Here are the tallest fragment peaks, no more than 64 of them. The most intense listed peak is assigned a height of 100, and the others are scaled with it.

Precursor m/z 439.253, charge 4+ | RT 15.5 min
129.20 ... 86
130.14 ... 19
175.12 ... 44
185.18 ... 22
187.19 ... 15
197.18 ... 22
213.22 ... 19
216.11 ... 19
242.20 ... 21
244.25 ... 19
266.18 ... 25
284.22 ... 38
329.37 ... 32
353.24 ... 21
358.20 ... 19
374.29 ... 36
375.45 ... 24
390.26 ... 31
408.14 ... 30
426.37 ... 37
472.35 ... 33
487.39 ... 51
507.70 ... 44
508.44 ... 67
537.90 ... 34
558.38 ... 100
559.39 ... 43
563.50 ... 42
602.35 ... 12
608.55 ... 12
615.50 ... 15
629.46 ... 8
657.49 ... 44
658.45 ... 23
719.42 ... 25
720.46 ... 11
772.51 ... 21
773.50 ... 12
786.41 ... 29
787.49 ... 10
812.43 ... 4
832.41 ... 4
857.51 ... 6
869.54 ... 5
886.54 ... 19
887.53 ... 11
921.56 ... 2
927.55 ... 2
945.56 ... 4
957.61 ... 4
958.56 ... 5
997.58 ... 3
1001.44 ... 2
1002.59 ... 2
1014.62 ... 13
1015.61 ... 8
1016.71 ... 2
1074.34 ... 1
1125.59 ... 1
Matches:
  KLPSVSQGANDVALAKR: firm, 99%
PTMs: none
Monoisotopic mass: 1752.9846 Da
Backbone bonds with an ion: 12 of 16
Source protein: Cytospin-A (Specc1l, Q2KN98)
Species: Mus musculus
Order not shown by the fragments: K1-L2, P3-S4, S6-Q7, A15-K16
What each peak is:
y1 175.12
b2 242.20
y4++ 244.25
y6++ 329.37
y3 374.29
b8-H2O++ 390.26
b4 426.37
y4 487.39
y10++ 507.70
y5 558.38
y5 isotope 559.39
y12++ 615.50
y6 657.49
y6 isotope 658.45
y7 772.51
y7 isotope 773.50
y8-NH3 869.54
y8 886.54
y8 isotope 887.53
y9 957.61
y10-NH3 997.58
y10 1014.62
y10 isotope 1015.61

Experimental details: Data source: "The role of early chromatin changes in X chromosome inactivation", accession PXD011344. Sample origin: Mus musculus. The sample: strain: TX1072 female embryonic stem cell line or derived clone; material: embryonic stem cell nuclear extract; extract: anti-FLAG immunoprecipitation, on-bead digest. The peptides come from proteins digested with trypsin. Fragmentation was carried out by HCD, with Orbitrap Fusion as the instrument. Fragment tolerance: 0.5 m/z.